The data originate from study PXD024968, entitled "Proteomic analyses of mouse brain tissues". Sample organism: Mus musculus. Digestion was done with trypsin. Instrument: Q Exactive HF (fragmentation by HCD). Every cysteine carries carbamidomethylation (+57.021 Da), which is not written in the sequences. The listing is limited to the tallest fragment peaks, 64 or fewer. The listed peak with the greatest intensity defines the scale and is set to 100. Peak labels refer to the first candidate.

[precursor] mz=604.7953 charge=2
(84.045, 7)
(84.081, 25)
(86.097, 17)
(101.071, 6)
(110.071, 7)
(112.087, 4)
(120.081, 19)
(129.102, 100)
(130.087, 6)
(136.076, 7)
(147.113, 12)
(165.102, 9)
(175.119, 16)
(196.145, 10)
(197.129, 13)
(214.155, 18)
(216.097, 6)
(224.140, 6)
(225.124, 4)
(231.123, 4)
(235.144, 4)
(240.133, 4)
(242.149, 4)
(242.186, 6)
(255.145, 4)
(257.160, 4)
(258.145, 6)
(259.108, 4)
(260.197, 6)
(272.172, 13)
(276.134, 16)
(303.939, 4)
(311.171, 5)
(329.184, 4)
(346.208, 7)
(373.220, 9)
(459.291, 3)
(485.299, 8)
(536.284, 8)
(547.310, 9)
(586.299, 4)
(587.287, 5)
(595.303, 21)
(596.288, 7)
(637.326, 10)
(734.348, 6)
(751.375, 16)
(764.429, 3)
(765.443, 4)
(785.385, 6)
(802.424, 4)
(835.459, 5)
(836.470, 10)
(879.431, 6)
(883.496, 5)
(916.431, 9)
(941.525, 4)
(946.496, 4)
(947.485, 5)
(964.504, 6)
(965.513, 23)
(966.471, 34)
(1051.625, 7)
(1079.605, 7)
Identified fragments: y1 = 175.119; y4 = 485.299; y7 = 802.424; b2 = 276.134; y7-NH3 = 785.385; y8-NH3 = 916.431; b2-NH3 = 259.108; p-NH3²⁺ = 596.288; imm E-H2O = 84.045; imm Q = 101.071; imm R-NH3 = 112.087; imm F = 120.081
Putative peptide: FQMTSEGPRR (fairly high)
Modifications: none; Calculated mass: 1207.5768 Da; Bonds covered: 4 of 9; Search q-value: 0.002; From protein: Obscurin (Obscn, A2AAJ9); Stretches of unproven order: F1-Q2, T4-E6, G7-R9
Further peaks fit a co-eluting peptide: IKEAAAYIAQK, 2+, precursor 603.35. Ions: y1 = 147.113; b2 = 242.186; y3 = 346.208; y4 = 459.291; y7 = 764.429; y9 = 964.504